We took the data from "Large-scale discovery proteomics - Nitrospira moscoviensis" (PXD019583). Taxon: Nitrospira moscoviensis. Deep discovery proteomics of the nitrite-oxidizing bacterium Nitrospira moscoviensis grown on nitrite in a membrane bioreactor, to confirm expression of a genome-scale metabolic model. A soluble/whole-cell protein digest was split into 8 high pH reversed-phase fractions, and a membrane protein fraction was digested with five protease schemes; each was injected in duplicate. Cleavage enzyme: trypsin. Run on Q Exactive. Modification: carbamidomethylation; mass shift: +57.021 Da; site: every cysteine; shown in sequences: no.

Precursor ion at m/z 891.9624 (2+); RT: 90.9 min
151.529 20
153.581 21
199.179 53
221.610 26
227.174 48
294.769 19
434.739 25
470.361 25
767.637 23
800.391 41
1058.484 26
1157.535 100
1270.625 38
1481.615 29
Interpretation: LLANTIVEEYRYELG - 90%
PTMs: none; Chemical formula: C81H127N19O26; Calculated mass: 1781.9200 Da; Bond coverage: 5 of 14; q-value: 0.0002; From protein: Phosphoribosylformylglycinamidine synthase subunit PurS (purS, A0A0K2GAV8); Residues: 65-79; Species: Nitrospira moscoviensis; Precursor neutral mass: 1781.910 Da
Ions assigned:
1157.535	y_9
199.179	a_2
227.174	b_2
800.391	y_6
1270.625	y_10
1058.484	y_8